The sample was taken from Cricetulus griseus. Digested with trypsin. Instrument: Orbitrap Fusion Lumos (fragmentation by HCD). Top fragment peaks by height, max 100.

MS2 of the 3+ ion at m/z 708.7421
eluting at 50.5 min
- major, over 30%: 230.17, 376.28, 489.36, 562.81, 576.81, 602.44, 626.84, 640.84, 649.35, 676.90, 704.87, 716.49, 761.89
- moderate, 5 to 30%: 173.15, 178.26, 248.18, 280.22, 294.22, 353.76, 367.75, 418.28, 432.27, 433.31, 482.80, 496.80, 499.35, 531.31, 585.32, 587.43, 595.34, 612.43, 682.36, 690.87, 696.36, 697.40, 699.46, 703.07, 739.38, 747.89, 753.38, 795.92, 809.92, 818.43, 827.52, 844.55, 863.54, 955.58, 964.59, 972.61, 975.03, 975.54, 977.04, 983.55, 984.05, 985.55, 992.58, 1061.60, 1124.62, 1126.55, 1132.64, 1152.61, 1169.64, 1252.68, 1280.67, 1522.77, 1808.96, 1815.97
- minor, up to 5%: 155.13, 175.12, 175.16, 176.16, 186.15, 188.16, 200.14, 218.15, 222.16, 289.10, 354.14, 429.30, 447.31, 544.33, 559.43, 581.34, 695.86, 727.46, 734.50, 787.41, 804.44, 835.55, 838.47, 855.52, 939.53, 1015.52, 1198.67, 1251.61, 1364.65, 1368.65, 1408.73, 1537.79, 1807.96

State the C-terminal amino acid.
K = lysine.

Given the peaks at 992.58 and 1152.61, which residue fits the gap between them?
Spacing 160.03 -> cysteine (C) with carbamidomethylation, residue mass 160.03.

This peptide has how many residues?
The peptide is 11 residues long.

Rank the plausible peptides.
  (tmt)-K(tmt)FEEC(cam)QQNILK(tmt) (confident)

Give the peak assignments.
y2: 489.36
intact tag: 230.17
y1: 376.28
b8++: 761.89
b7++: 704.87
b6++: 640.84
y4: 716.49
y3: 602.44
b5++: 576.81
parent-NH3+++: 703.07
b4++: 496.80
b3++: 432.27
b8-NH3++: 753.38
y5: 844.55
b1: 587.43
b4: 992.58
y5-NH3: 827.52
b3: 863.54
b6: 1280.67
a5: 1124.62
b5: 1152.61
b9++: 818.43
b1++: 294.22
a4: 964.59
b8: 1522.77
b7-NH3++: 696.36
a6: 1252.68
b2++: 367.75
y6: 972.61
y7: 1132.64
y6-NH3: 955.58
y4-NH3: 699.46
b9-NH3++: 809.92
y9++: 695.86
b2: 734.50
y10: 1537.79
a3: 835.55
int. C(cam)Q: 289.10
b7: 1408.73
a1: 559.43

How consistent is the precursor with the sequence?
The calculated m/z comes out at 708.7412, for an error of +1.3 ppm.

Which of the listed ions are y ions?
y1, y2, y3, y4, y5, y6, y7, y9 and y10.